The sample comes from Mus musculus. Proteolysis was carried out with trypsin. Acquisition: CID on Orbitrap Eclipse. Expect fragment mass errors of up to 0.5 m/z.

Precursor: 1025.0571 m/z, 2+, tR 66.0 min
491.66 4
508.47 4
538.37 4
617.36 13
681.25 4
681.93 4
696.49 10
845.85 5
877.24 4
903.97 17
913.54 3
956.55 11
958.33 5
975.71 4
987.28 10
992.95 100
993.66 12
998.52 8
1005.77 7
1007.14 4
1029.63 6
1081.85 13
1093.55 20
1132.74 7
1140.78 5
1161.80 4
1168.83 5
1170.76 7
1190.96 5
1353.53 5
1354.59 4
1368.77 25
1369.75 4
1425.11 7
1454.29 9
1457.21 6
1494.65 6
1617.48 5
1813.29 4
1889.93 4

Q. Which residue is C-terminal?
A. K = lysine.

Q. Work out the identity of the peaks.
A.
| m/z | ion |
|---|---|
| 538.37 | y2 |
| 696.49 | y4 |
| 956.55 | y6 |
| 1140.78 | y8 |
| 1368.77 | y10 |
| 681.25 | b3 |
| 1093.55 | b7 |
| 1353.53 | b9 |
| 1494.65 | b11-17 |
| 1354.59 | b9 M+1 |
| 1369.75 | y10 M+1 |

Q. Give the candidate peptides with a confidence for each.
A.
1) [TMTpro]-M[Oxidation]TQPMIAPYSASK[TMTpro] - 95%

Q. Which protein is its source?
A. 11-beta-hydroxysteroid dehydrogenase 1 (Hsd11b1, P50172), residues 175 to 187.

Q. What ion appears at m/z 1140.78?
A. For m/z 1140.78, the assignment is y8: the last 8 residues (IAPYSASK), charge 1+.

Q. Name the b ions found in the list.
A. b3, b7 and b9.